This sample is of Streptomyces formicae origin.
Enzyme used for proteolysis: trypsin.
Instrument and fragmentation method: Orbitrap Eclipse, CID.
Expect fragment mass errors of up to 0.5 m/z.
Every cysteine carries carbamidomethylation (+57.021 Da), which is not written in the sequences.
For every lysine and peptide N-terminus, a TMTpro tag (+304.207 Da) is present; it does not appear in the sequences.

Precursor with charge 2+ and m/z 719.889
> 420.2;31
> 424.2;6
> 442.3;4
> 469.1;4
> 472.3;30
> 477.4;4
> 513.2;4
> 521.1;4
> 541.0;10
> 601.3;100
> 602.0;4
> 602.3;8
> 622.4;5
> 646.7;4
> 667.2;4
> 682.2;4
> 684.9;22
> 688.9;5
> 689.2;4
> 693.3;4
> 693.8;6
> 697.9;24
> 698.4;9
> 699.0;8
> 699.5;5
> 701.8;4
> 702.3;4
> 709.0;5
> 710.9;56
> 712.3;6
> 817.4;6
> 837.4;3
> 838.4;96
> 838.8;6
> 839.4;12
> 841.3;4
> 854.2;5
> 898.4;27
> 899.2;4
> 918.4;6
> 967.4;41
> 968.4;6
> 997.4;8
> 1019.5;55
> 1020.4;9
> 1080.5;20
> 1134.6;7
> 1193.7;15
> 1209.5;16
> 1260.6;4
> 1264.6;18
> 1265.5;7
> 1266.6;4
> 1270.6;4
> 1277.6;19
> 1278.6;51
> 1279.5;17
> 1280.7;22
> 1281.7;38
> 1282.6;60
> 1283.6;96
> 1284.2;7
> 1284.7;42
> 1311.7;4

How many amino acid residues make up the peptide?
It contains 10 residues.

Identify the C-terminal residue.
Arginine, symbol R.

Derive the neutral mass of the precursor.
Computed: 1437.763 Da. Method: (m/z − 1.00728) × 2.

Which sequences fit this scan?
DTTTDELIAR
Conf.: 99%

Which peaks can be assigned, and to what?
420.2 -> b1+; 472.3 -> y4+; 521.1 -> b2+; 601.3 -> y5+; 622.4 -> b3+; 698.4 -> y6-H2O+; 710.9 -> parent-H2O++; 817.4 -> y7+; 838.4 -> b5+; 918.4 -> y8+; 967.4 -> b6+; 968.4 -> b6+ isotope; 1019.5 -> y9+; 1020.4 -> y9+ isotope; 1080.5 -> b7+; 1193.7 -> b8+; 1264.6 -> b9+; 1265.5 -> b9+ isotope